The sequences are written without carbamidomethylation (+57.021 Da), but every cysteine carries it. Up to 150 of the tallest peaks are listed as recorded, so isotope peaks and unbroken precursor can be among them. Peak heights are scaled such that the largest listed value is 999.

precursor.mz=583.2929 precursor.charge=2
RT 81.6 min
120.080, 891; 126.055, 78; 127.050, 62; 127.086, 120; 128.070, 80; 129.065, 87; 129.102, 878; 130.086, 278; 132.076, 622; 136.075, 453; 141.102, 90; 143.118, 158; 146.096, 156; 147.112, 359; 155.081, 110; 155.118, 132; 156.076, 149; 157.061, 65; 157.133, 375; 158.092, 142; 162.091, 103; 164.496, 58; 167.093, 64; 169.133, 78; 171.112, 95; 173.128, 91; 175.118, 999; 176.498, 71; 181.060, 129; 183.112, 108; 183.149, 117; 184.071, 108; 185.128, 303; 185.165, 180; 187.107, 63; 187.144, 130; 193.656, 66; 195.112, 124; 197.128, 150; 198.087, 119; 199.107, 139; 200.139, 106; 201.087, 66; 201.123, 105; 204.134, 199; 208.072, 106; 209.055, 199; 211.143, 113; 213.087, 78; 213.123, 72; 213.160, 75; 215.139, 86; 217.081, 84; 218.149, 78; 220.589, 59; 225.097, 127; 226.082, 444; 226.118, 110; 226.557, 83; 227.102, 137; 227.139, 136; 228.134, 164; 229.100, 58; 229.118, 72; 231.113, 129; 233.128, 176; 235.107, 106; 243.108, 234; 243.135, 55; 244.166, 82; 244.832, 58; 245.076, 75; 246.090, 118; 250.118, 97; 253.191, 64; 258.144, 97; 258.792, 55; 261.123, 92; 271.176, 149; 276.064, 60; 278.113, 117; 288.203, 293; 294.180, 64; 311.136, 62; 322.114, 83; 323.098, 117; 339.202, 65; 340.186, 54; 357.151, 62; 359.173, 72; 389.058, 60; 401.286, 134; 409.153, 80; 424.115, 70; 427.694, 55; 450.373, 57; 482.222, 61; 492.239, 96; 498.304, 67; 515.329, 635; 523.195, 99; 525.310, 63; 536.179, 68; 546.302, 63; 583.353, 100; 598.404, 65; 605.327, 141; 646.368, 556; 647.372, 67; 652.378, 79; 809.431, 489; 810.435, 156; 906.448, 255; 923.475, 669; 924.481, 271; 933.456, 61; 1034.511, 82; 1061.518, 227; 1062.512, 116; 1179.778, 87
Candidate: NQNYMNILR 99%
PTMs: none
Elemental formula: C49H80N16O15S
Intensity explained: 34%
Cleavages seen: 7 of 8
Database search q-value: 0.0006
From protein: Phosphatidylinositol 3,4,5-trisphosphate 5-phosphatase 1 (INPP5D, Q92835)
Position in protein: 553-561
Protein's organism: Homo sapiens
Ions assigned: 136.075 = imm. Y; 158.092 = y(1)-NH3; 175.118 = y(1); 225.097 = b(2)-H2O; 226.082 = b(2)-NH3; 243.108 = b(2); 271.176 = y(2)-NH3; 288.203 = y(2); 357.151 = b(3); 359.173 = int(MNI); 401.286 = y(3); 409.153 = int(NYM); 498.304 = y(4)-NH3; 515.329 = y(4); 523.195 = int(NYMN); 646.368 = y(5); 647.372 = y(5) M+1; 809.431 = y(6); 810.435 = y(6) M+1; 906.448 = y(7)-NH3; 923.475 = y(7); 924.481 = y(7) M+1; 1034.511 = y(8)-NH3

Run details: Taxonomy: Homo sapiens. Recorded for this sample: strain: OCI-AML5; material: cells. The digest was prepared with trypsin. The peptide ions were fragmented by HCD; the mass spectrometer was Q Exactive HF.